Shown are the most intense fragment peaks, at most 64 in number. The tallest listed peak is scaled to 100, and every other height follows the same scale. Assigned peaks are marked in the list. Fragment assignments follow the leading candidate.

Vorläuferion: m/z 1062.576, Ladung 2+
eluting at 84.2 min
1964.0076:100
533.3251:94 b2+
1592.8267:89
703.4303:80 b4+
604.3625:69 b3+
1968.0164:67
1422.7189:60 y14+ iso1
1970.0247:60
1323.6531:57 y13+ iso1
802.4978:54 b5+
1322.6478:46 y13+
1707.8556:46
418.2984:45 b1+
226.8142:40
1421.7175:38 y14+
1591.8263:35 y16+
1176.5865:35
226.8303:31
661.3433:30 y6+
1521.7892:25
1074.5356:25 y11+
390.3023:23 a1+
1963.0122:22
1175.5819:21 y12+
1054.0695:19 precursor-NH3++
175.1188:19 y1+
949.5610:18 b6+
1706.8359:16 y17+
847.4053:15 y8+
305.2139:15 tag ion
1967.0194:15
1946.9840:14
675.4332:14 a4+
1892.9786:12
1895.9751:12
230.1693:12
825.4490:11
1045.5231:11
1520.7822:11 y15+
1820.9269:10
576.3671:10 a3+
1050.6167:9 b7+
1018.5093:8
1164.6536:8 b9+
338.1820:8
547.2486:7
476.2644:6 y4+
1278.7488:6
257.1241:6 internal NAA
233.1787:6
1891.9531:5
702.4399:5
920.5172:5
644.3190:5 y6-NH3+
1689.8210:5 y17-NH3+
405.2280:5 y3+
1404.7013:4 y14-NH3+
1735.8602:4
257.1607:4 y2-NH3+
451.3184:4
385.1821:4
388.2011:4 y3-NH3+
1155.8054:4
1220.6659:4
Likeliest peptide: (+304.21)-LDAVVFTGGIGENAAMVR
Reliability: 99%
Mods: a TMTpro tag on the N-terminus
Monoisotopic mass: 2123.1370 Da
Neutral mass: 2123.137 Da

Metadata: Enzymatic digestion was performed using trypsin. Spectrometer: Orbitrap Fusion Lumos.